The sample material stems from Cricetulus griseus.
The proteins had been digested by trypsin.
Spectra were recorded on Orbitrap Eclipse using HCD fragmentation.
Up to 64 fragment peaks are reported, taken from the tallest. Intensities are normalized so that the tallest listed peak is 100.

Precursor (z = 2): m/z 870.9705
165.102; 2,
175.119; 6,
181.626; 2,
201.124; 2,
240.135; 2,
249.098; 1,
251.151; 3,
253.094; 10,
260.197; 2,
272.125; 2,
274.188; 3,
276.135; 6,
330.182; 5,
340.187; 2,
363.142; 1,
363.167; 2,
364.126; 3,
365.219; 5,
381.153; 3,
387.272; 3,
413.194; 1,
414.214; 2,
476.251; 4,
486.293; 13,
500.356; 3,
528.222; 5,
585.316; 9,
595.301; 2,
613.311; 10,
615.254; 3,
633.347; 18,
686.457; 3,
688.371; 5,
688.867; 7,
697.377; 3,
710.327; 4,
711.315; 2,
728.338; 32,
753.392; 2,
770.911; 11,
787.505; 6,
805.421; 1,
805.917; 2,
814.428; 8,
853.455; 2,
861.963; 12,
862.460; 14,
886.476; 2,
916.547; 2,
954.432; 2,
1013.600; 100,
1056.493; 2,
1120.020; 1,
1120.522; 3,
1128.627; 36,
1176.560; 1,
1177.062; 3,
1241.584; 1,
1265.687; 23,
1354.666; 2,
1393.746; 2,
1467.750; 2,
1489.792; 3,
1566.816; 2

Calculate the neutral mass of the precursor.
Multiplying (m/z − 1.00728) by 2 gives a neutral mass of 1739.926 Da.

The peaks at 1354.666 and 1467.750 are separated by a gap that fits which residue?
The peaks are 113.084 apart, matching leucine or isoleucine (L/I) with residue mass 113.084.

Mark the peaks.
  175.119 y1 +R
  274.188 y2 +V
  387.272 y3 +I
  500.356 y4 +L
  686.457 y6 +SV
  787.505 y7 +T
  916.547 y8 +E
  1013.600 y9 +P
  1128.627 y10 +D
  1265.687 y11 +H
  633.347 y11^2+
  1393.746 y12 +Q
  697.377 y12^2+
  770.911 y13^2+ +F
  814.428 y14^2+ +S
  201.124 b2 +LS
  476.251 b4 +FQ
  613.311 b5 +H
  728.338 b6 +D
  413.194 b7^2+ +P
  954.432 b8 +E
  1241.584 b11 +TSV
  1354.666 b12 +L
  1467.750 b13 +I
  1566.816 b14 +V
  688.371 y12-H2O^2+
  688.867 y12-NH3^2+
  805.421 y14-H2O^2+
  805.917 y14-NH3^2+
  330.182 b3-H2O
  595.301 b5-H2O
  710.327 b6-H2O
  711.315 b6-NH3
  585.316 a5
  861.963 parent-H2O^2+
  862.460 parent-NH3^2+
  253.094 int(HD)
  276.135 int(FQ)
  363.167 int(SFQ)
  381.153 int(QHD)
  528.222 int(FQHD)

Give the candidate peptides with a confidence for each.
LSFQHDPETSVLIVR
Est. probability: 0.99
Other contenders: -

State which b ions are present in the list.
b2, b4, b5, b6, b7, b8, b11, b12, b13 and b14.

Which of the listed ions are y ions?
y1, y2, y3, y4, y6, y7, y8, y9, y10, y11, y12, y13 and y14.

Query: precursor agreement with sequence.
Compared with the calculated m/z (870.9676), the error amounts to +3.3 ppm.

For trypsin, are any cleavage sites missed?
No missed cleavages.